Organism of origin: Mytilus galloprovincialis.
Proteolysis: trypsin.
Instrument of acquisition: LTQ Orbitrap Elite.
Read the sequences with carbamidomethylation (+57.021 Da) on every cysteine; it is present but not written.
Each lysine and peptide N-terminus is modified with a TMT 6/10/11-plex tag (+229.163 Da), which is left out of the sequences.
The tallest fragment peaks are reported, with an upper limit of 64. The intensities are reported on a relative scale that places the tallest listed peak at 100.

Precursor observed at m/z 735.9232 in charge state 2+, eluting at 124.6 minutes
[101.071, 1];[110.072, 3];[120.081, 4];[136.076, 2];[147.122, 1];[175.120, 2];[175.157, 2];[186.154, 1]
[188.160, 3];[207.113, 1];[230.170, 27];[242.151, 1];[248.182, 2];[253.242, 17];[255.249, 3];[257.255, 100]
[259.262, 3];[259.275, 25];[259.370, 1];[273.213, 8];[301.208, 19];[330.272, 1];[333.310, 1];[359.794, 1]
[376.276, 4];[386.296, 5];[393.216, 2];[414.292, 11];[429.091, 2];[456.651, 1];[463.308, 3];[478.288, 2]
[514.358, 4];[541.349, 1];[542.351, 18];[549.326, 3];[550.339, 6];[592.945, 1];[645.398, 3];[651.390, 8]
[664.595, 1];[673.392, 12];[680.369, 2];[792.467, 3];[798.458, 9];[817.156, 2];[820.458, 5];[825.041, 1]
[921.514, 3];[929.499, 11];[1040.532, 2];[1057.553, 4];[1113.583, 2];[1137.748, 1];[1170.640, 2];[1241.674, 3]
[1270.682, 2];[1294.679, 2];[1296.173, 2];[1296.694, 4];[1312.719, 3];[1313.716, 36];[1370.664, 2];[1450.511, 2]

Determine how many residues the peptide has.
Residues: 9.

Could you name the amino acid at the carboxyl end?
Lysine, i.e. K.

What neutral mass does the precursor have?
1469.832 Da, the result of (m/z minus 1.00728) times 2.

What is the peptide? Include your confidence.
{"AIQMFTSSK": "99%"}

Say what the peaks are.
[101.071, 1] imm(Q);[110.072, 3] ?;[120.081, 4] imm(F);[136.076, 2] ?;[147.122, 1] ?;[175.120, 2] ?;[175.157, 2] ?;[186.154, 1] ?
[188.160, 3] ?;[207.113, 1] ?;[230.170, 27] whole tag;[242.151, 1] ?;[248.182, 2] ?;[253.242, 17] ?;[255.249, 3] ?;[257.255, 100] ?
[259.262, 3] ?;[259.275, 25] ?;[259.370, 1] ?;[273.213, 8] a1;[301.208, 19] b1;[330.272, 1] ?;[333.310, 1] ?;[359.794, 1] ?
[376.276, 4] y1;[386.296, 5] a2;[393.216, 2] ?;[414.292, 11] b2;[429.091, 2] ?;[456.651, 1] ?;[463.308, 3] y2;[478.288, 2] ?
[514.358, 4] a3;[541.349, 1] ?;[542.351, 18] b3;[549.326, 3] ?;[550.339, 6] y3;[592.945, 1] ?;[645.398, 3] a4;[651.390, 8] y4
[664.595, 1] ?;[673.392, 12] b4;[680.369, 2] ?;[792.467, 3] a5;[798.458, 9] y5;[817.156, 2] ?;[820.458, 5] b5;[825.041, 1] ?
[921.514, 3] b6;[929.499, 11] y6;[1040.532, 2] y7-NH3;[1057.553, 4] y7;[1113.583, 2] ?;[1137.748, 1] ?;[1170.640, 2] y8;[1241.674, 3] ?
[1270.682, 2] ?;[1294.679, 2] ?;[1296.173, 2] ?;[1296.694, 4] ?;[1312.719, 3] ?;[1313.716, 36] ?;[1370.664, 2] ?;[1450.511, 2] ?

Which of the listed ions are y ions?
y1, y2, y3, y4, y5, y6, y7 and y8.

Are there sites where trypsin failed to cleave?
Zero.

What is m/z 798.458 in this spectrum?
m/z 798.458 corresponds to y5, i.e. the last 5 residues (FTSSK), charge 1+.